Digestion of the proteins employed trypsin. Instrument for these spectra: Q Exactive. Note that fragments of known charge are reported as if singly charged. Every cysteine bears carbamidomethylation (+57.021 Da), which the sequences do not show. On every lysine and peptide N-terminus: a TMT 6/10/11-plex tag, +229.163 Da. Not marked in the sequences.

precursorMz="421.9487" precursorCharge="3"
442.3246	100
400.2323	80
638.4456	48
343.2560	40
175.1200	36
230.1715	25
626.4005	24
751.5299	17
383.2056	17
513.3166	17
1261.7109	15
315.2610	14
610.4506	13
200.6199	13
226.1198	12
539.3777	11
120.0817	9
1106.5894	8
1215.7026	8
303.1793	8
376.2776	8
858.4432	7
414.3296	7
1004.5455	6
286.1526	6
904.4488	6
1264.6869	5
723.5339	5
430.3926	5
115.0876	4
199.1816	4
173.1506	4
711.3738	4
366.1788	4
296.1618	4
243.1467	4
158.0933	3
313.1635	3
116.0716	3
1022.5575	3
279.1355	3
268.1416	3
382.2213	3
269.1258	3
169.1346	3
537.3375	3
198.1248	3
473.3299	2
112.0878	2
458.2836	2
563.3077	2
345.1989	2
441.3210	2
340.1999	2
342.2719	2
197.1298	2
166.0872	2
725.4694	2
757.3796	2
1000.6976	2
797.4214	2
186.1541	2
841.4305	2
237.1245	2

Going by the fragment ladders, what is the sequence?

The precursor ion (m/z 421.9487, charge 3+) has a neutral mass of 1262.824 Da.

y series, C-terminal residue first, counted from water plus a proton (19.018):
y1 175.1200: +156.1022 = R
y2 303.1793: +128.0593 = Q
y3 400.2323: +97.0530 = P
y4 513.3166: +113.0843 = L/I
y5 626.4005: +113.0839 = L/I
y6 725.4694: +99.0689 = V
Gap between the last y ion and the whole peptide (MH+): 538.36 = a gap, not read here

b series | from N-terminus | start H+ (1.007):
b1 343.2560: +342.2487 = L/I with the terminal +229.16
b2 442.3246: +99.0686 = V
b3 539.3777: +97.0531 = P
b4 638.4456: +99.0679 = V
b5 751.5299: +113.0843 = L/I

The peptide comes out as IVPVLIPQR, calculated mass 1262.828 Da. Telling L from I takes more than these masses.

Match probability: 0.99
Assigned peaks: 442.3246 b2; 400.2323 y3; 638.4456 b4; 343.2560 b1; 175.1200 y1; 230.1715 intact tag; 626.4005 y5; 751.5299 b5; 383.2056 y3-NH3; 513.3166 y4; 315.2610 a1; 610.4506 a4; 200.6199 y3²⁺; 226.1198 int. PQ; 539.3777 b3; 303.1793 y2; 414.3296 a2; 286.1526 y2-NH3; 723.5339 a5; 158.0933 y1-NH3; 382.2213 y3-H2O; 169.1346 int. VP-CO; 198.1248 int. PQ-CO; 112.0878 Imm-R-NH3; 197.1298 int. VP; 725.4694 y6